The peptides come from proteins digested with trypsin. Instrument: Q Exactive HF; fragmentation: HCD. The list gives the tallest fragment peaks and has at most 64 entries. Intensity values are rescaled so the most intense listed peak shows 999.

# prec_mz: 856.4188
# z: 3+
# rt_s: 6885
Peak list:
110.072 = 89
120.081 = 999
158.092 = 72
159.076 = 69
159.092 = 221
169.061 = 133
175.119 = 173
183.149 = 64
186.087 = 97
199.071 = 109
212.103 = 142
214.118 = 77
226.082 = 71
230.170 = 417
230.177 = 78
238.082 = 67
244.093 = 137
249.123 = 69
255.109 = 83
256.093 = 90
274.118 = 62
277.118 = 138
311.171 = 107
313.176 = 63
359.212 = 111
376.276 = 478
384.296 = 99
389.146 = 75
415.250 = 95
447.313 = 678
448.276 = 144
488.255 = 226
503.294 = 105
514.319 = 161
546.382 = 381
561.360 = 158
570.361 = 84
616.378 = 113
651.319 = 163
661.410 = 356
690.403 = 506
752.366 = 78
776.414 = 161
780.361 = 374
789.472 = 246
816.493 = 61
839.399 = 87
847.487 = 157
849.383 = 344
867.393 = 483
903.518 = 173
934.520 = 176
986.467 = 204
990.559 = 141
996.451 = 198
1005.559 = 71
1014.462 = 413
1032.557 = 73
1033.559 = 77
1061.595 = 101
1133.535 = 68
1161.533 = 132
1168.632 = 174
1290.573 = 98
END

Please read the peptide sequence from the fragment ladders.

With m/z 856.4188 and charge 3+, the precursor has a neutral mass of 2566.235 Da.

y fragments, read from the C-terminus, starting with one water and one proton (19.018):
y1 376.276: +357.258 = K(+229.16)
y2 447.313: +71.037 = A
y3 546.382: +99.069 = V
y4 661.410: +115.028 = D
y5 847.487: +186.077 = W
y6 934.520: +87.033 = S
y7 1005.559: +71.039 = A
MH+ minus the last y ion: 1561.68 = unidentified residues

b ladder from the N-terminus, baseline proton = 1.007:
b1 359.212: +358.205 = E with the terminal +229.16
b2 488.255: +129.043 = E
b3 651.319: +163.064 = Y
b4 780.361: +129.042 = E
b5 867.393: +87.032 = S
b6 1014.462: +147.069 = F
b7 1161.533: +147.071 = F
b8 1290.573: +129.040 = E

The complement of y 1005.559 lies 272.12 from b 1290.573: unidentified residues

What the steps support is [+229.1629]-EEYESFFE[272.12 Da]ASWDVAK[+229.1629]; they leave the rest open.

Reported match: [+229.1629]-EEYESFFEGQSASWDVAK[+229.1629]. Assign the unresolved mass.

The gap of 272.12 is GQS, calculated 272.112.
Whole peptide: calculated 2566.227 Da, measured 2566.235.

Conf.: high, 99%
Peaks accounted for: 120.081 -> F immonium, 158.092 -> int(GQ-CO), 159.076 -> int(SA), 159.092 -> W immonium, 186.087 -> int(GQ), 230.170 -> whole tag, 249.123 -> int(FE-CO), 274.118 -> int(SW), 277.118 -> int(FE), 359.212 -> b1, 376.276 -> y1, 389.146 -> int(SWD), 447.313 -> y2, 488.255 -> b2, 546.382 -> y3, 651.319 -> b3, 661.410 -> y4, 752.366 -> a4, 780.361 -> b4, 839.399 -> a5, 847.487 -> y5, 849.383 -> b5-H2O, 867.393 -> b5, 934.520 -> y6, 986.467 -> a6, 996.451 -> b6-H2O, 1005.559 -> y7, 1014.462 -> b6, 1133.535 -> a7, 1161.533 -> b7, 1290.573 -> b8